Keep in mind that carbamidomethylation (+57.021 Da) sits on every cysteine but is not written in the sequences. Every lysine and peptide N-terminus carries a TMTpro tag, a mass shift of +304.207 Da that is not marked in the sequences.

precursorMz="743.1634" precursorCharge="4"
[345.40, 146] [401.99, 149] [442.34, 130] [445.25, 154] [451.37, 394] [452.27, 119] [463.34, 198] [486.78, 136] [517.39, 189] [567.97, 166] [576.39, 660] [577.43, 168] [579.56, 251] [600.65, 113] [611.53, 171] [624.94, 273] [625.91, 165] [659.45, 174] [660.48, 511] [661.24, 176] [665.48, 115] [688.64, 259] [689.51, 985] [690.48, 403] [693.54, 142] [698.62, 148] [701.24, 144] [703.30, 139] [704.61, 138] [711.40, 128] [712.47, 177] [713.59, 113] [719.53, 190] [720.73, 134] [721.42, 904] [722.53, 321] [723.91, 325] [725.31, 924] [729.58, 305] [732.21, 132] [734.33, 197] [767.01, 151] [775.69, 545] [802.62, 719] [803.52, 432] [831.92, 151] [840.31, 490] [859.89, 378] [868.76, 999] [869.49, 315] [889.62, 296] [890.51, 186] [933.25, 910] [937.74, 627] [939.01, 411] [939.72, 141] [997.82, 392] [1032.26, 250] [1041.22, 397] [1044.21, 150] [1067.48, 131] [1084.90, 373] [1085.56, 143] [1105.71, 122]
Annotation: 451.37 y1; 442.34 y2^2; 567.97 y4^2; 624.94 y5^2; 660.48 y6^2; 775.69 y8^2; 840.31 y9^2; 868.76 y10^2; 933.25 y11^2; 997.82 y12^2; 1041.22 y13^2; 1084.90 y14^2; 463.34 b2; 576.39 b3; 689.51 b4; 802.62 b5; 889.62 b6; 1105.71 b8; 1044.21 b17^2; 452.27 y1 iso1; 577.43 b3 iso1; 690.48 b4 iso1; 803.52 b5 iso1; 890.51 b6 iso1
Putative peptide: GTILISSEEGETEANNHKK
Match confidence: 99%
Modified residues: only the fixed ones; Error: -1.4 ppm; Explained intensity: 51%; Source protein: SUMO-activating enzyme subunit 2 (UBA2, Q9UBT2); Organism: Homo sapiens; Measured neutral mass: 2968.624 Da

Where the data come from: The sample was obtained from Homo sapiens. Conditions of this sample: strain: HEK293T; material: cell lysate, soluble fraction after heating; treatment: thermal gradient 42-62 °C (PISA); fraction: 3. Enzymatic digestion was performed using trypsin. Run on Orbitrap Eclipse, fragmented with CID. Fragment m/z values are accurate only to about 0.5.